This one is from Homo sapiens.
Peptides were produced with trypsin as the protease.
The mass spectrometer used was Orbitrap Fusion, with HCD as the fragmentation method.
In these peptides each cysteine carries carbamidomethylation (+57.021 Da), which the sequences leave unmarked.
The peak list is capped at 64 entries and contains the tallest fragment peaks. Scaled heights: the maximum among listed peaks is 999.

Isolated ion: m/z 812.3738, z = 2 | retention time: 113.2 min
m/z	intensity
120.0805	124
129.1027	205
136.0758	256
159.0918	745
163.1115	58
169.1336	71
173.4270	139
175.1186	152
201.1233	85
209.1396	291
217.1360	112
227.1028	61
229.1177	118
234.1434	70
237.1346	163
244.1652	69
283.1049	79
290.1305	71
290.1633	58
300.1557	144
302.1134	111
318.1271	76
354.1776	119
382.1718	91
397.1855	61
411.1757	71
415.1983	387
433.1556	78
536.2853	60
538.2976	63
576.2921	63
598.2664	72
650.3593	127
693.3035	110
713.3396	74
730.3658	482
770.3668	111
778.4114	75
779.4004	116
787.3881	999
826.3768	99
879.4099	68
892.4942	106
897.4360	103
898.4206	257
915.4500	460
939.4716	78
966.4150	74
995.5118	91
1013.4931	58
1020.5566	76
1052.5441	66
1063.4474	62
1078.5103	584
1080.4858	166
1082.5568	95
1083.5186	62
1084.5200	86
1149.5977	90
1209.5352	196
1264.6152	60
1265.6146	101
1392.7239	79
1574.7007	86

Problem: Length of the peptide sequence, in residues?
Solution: It has 14 residues.

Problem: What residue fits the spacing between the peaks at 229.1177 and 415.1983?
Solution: Measured gap 186.0806 versus residue mass 186.0793: a match to tryptophan (W).

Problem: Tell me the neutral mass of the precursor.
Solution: Taking the proton mass 1.00728 off the m/z and then multiplying by 2 gives 1622.733 Da.

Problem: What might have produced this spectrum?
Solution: LDWMYQGPGGMVNR
Posterior probability: 0.99

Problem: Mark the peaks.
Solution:
  175.1186 y1
  576.2921 y5
  730.3658 y7
  787.3881 y8
  915.4500 y9
  1078.5103 y10
  1209.5352 y11
  229.1177 b2
  415.1983 b3
  713.3396 y7-NH3
  770.3668 y8-NH3
  898.4206 y9-NH3
  397.1855 b3-H2O
  201.1233 a2
  290.1305 int. WM-CO
  302.1134 int. DW
  318.1271 int. WM
  433.1556 int. DWM
  136.0758 Y immonium
  159.0918 W immonium
Likely co-fragmented peptide: HVAEVLEYTKDEQLESLFQR, charge 3, m/z 812.08; its peaks: b2 237.1346, b5 536.2853, y5 650.3593, b7 778.4114, y6 779.4004, y7 892.4942, y10 1264.6152